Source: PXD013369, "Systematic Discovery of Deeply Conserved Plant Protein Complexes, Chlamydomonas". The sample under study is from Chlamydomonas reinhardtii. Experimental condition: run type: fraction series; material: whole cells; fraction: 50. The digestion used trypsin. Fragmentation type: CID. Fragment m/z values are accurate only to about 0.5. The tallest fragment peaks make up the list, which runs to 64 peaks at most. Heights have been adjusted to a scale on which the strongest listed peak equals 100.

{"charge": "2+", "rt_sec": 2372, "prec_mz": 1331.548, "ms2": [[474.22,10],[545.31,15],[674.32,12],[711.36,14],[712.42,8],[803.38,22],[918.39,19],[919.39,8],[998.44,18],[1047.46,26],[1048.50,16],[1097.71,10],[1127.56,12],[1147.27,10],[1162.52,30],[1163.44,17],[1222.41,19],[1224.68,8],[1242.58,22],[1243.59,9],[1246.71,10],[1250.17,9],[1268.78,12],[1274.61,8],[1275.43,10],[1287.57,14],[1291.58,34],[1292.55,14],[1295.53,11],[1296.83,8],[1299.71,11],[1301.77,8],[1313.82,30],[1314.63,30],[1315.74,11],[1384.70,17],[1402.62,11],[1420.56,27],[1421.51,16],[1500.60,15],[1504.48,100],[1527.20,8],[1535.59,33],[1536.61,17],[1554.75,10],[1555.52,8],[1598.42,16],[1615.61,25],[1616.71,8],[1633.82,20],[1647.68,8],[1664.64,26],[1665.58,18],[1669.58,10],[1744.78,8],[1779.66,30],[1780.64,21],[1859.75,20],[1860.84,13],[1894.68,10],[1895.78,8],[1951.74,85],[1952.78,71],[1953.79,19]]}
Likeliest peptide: LGAGAVLEGDDEDEEDEDEEAGGNAR
Probability: 0.99
Also possible: n/a
Calculated monoisotopic mass: 2661.0798 Da; Matched intensity: 67%; Backbone bonds with an ion: 16 of 25; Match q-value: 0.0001; From protein: Uncharacterized protein (CHLRE_03g171850v5, A0A2K3DX49); Measured neutral mass: 2661.081 Da
Fragment ions: [(474.22, "y5"), (545.31, "y6"), (674.32, "y7"), (803.38, "y8"), (918.39, "y9"), (1047.46, "y10"), (1162.52, "y11"), (1291.58, "y12"), (1420.56, "y13"), (1535.59, "y14"), (1664.64, "y15"), (1779.66, "y16"), (1894.68, "y17"), (1951.74, "y18"), (1097.71, "y20 2+"), (1246.71, "y24 2+"), (711.36, "b8"), (998.44, "b11"), (1127.56, "b12"), (1242.58, "b13"), (1500.60, "b15"), (1615.61, "b16"), (1744.78, "b17"), (1859.75, "b18"), (1402.62, "y13-H2O"), (1647.68, "y15-NH3"), (1224.68, "b13-H2O"), (712.42, "b8 isotope"), (919.39, "y9 isotope"), (1048.50, "y10 isotope"), (1163.44, "y11 isotope"), (1243.59, "b13 isotope"), (1292.55, "y12 isotope"), (1421.51, "y13 isotope"), (1536.61, "y14 isotope"), (1616.71, "b16 isotope"), (1665.58, "y15 isotope"), (1780.64, "y16 isotope"), (1860.84, "b18 isotope"), (1895.78, "y17 isotope"), (1952.78, "y18 isotope")]